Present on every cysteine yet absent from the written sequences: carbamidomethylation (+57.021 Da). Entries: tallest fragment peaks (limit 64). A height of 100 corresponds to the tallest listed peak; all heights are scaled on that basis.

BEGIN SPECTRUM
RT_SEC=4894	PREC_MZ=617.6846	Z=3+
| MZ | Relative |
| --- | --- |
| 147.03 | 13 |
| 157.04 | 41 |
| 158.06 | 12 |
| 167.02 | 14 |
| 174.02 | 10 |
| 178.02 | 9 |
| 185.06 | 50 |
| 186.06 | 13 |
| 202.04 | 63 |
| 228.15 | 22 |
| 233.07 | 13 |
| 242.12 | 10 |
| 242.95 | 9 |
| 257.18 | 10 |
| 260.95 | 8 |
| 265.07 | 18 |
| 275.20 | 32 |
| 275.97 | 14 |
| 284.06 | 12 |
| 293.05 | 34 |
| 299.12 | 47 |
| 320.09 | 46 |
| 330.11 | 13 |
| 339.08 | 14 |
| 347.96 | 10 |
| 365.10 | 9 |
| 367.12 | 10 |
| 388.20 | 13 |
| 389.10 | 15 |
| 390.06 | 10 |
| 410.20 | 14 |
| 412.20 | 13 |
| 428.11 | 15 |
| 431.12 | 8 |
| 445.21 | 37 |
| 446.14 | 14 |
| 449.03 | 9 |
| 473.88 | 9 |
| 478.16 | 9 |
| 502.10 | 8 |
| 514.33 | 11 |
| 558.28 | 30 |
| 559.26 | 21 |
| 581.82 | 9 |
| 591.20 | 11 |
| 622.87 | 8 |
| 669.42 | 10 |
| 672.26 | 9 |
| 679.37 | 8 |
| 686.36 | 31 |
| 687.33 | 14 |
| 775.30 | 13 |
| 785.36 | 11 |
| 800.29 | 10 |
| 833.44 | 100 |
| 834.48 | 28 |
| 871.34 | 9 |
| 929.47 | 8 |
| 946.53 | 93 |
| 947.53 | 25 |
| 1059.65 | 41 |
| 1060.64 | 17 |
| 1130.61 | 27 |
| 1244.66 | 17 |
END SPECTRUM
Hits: {"SNYELNAILFQLGIKK": "secure"}
Modified residues: none
Bond coverage: 14 of 15
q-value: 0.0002
Observed mass: 1850.032 Da
Residues the ladder does not order: S1-N2
Fragment ions: 147.03 -> y1; 174.02 -> a2; 202.04 -> b2; 257.18 -> y2-H2O; 275.20 -> y2; 365.10 -> b3; 388.20 -> y3; 445.21 -> y4; 446.14 -> y4 iso1; 473.88 -> y8++; 558.28 -> y5; 622.87 -> y11++; 679.37 -> y12++; 686.36 -> y6; 687.33 -> y6 iso1; 775.30 -> b7-NH3; 833.44 -> y7; 834.48 -> y7 iso1; 929.47 -> y8-NH3; 946.53 -> y8; 947.53 -> y8 iso1; 1059.65 -> y9; 1060.64 -> y9 iso1; 1130.61 -> y10; 1244.66 -> y11

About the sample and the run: Proteins were cut into peptides with trypsin. Ions fragmented via HCD. Low-resolution MS/MS; allow 0.5 m/z on fragment masses.